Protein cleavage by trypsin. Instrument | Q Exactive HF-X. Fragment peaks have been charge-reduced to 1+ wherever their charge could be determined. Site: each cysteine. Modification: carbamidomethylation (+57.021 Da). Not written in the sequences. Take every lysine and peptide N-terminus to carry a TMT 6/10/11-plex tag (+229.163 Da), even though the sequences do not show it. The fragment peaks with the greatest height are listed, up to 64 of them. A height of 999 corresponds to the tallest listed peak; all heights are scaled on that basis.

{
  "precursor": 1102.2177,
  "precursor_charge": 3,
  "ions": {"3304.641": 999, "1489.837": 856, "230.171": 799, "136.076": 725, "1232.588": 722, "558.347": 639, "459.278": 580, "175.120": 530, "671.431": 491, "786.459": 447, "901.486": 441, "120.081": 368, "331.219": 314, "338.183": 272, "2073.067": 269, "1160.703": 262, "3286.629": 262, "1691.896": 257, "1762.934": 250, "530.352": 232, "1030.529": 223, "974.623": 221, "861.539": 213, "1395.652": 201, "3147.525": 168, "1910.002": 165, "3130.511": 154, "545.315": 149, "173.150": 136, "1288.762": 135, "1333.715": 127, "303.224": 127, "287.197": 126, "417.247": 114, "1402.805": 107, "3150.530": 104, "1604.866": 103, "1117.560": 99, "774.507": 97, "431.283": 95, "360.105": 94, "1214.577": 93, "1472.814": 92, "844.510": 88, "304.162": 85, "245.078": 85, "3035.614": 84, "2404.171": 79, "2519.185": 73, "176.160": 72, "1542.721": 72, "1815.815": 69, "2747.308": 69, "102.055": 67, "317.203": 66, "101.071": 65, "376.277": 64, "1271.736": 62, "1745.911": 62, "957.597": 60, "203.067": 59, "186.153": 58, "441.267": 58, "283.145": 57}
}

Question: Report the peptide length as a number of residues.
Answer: 24 residues long.

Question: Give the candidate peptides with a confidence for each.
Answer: TQVIDDESDYFASDSNQWLSKLER
Conf.: firm
Lower-ranked matches: none close

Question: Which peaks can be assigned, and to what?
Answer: 101.071 (imm Q), 102.055 (imm E), 120.081 (imm F), 136.076 (imm Y), 175.120 (y1), 203.067 (internal-SD), 230.171 (cleaved tag), 245.078 (internal-DE), 303.224 (a1), 304.162 (y2), 331.219 (b1), 360.105 (internal-DDE), 417.247 (y3), 431.283 (a2), 441.267 (b2-H2O), 459.278 (b2), 530.352 (a3), 558.347 (b3), 671.431 (b4), 774.507 (y4), 786.459 (b5), 844.510 (y5-NH3), 861.539 (y5), 901.486 (b6), 957.597 (y6-NH3), 974.623 (y6), 1030.529 (b7), 1117.560 (b8), 1160.703 (y7), 1214.577 (b9-H2O), 1232.588 (b9), 1271.736 (y8-NH3), 1288.762 (y8), 1395.652 (b10), 1402.805 (y9), 1472.814 (y10-NH3), 1489.837 (y10), 1542.721 (b11), 1604.866 (y11), 1691.896 (y12), 1745.911 (y13-NH3), 1762.934 (y13), 1815.815 (b14), 1910.002 (y14), 2073.067 (y15), 2404.171 (y18), 2519.185 (y19), 2747.308 (y21), 3130.511 (b23), 3304.641 (precursor)

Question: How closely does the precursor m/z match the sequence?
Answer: A theoretical m/z of 1102.2173 puts the error at +0.4 ppm.

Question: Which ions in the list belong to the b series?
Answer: b1, b2, b3, b4, b5, b6, b7, b8, b9, b10, b11, b14 and b23.

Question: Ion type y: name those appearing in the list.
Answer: y1, y2, y3, y4, y5, y6, y7, y8, y9, y10, y11, y12, y13, y14, y15, y18, y19 and y21.

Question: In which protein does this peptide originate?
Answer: Activating signal cointegrator 1 (TRIP4, Q15650), residues 280 to 303.